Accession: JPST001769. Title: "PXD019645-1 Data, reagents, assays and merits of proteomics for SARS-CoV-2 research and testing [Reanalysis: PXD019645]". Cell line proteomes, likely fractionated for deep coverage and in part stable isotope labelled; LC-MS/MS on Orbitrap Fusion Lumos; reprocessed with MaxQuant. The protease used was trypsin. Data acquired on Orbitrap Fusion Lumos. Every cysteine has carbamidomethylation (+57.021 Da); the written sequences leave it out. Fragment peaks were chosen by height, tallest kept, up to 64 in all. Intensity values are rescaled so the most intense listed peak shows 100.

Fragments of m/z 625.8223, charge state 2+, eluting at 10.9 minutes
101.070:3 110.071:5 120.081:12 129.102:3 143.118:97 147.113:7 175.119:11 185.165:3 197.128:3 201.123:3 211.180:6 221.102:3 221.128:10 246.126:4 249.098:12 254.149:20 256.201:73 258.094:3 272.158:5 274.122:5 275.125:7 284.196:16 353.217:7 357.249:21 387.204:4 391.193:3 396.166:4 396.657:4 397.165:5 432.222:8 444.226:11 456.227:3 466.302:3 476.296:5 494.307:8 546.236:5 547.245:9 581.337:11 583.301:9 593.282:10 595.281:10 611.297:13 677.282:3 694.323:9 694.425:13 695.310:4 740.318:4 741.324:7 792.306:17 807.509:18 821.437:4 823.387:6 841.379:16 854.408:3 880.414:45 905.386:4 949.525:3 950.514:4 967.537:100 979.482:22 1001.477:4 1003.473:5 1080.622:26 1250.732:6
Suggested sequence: GTIVGEVFASDR [strong]
PTMs: none; Chemical formula: C54H87N15O19; Calculated mass: 1249.6303 Da; Precursor mass error: -0.2 ppm; Bond coverage: 5 of 11; Order not fixed by the main ion series: G1-I3, E6-V7, F8-D11
Annotation:
101.070 3 ?
110.071 5 ?
120.081 12 imm F
129.102 3 ?
143.118 97 ?
147.113 7 ?
175.119 11 y1
185.165 3 ?
197.128 3 ?
201.123 3 ?
211.180 6 ?
221.102 3 ?
221.128 10 ?
246.126 4 ?
249.098 12 ?
254.149 20 b3-H2O
256.201 73 ?
258.094 3 ?
272.158 5 b3
274.122 5 ?
275.125 7 ?
284.196 16 ?
353.217 7 b4-H2O
357.249 21 ?
387.204 4 ?
391.193 3 ?
396.166 4 ?
396.657 4 ?
397.165 5 ?
432.222 8 ?
444.226 11 ?
456.227 3 ?
466.302 3 ?
476.296 5 ?
494.307 8 ?
546.236 5 ?
547.245 9 ?
581.337 11 ?
583.301 9 ?
593.282 10 ?
595.281 10 y5
611.297 13 ?
677.282 3 ?
694.323 9 ?
694.425 13 ?
695.310 4 ?
740.318 4 ?
741.324 7 ?
792.306 17 ?
807.509 18 ?
821.437 4 ?
823.387 6 y7
841.379 16 ?
854.408 3 ?
880.414 45 y8
905.386 4 ?
949.525 3 ?
950.514 4 ?
967.537 100 ?
979.482 22 y9
1001.477 4 ?
1003.473 5 ?
1080.622 26 ?
1250.732 6 ?